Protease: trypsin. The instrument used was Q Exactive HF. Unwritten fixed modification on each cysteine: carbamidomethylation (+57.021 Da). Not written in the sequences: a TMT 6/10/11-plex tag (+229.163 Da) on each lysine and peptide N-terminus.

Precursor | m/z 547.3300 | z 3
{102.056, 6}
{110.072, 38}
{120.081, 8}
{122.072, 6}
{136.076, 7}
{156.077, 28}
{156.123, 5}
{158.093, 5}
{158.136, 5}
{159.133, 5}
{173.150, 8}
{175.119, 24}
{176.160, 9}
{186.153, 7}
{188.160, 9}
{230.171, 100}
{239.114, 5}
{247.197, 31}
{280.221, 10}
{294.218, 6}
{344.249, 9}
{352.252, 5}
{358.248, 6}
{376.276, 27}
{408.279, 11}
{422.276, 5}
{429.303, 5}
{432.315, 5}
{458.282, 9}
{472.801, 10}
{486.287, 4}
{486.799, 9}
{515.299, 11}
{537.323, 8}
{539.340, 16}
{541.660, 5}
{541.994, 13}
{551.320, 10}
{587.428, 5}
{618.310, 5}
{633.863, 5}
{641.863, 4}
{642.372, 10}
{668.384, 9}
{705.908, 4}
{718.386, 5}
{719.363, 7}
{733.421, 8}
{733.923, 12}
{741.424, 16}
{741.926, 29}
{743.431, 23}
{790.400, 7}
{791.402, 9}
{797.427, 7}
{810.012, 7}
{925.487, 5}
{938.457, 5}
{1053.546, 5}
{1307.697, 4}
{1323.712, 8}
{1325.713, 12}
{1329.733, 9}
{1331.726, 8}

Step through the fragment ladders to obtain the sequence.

The neutral mass is 1638.968 Da for the 3+ precursor at m/z 547.3300.

y series from the C-terminal end, starting value H2O + H+ (19.018):
y1 376.276: +357.258 = K(+229.16)
y2 539.340: +163.064 = Y
y3 668.384: +129.044 = E
y4 797.427: +129.043 = E
y5 925.487: +128.060 = Q
y6 1053.546: +128.059 = Q
Last y ion to MH+: 586.43 = K(+229.16) with the terminal +229.16

Peptide matched to the spectrum: KQQEEYK, computed mass 1638.955 Da.

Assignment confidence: 0.99
Assignments: 102.056 [E immonium], 136.076 [Y immonium], 230.171 [tag ion], 294.218 [b1++], 358.248 [b2++], 376.276 [y1+], 422.276 [b3++], 486.799 [b4++], 539.340 [y2+], 551.320 [b5++], 587.428 [b1+], 668.384 [y3+], 797.427 [y4+], 925.487 [y5+], 1053.546 [y6+]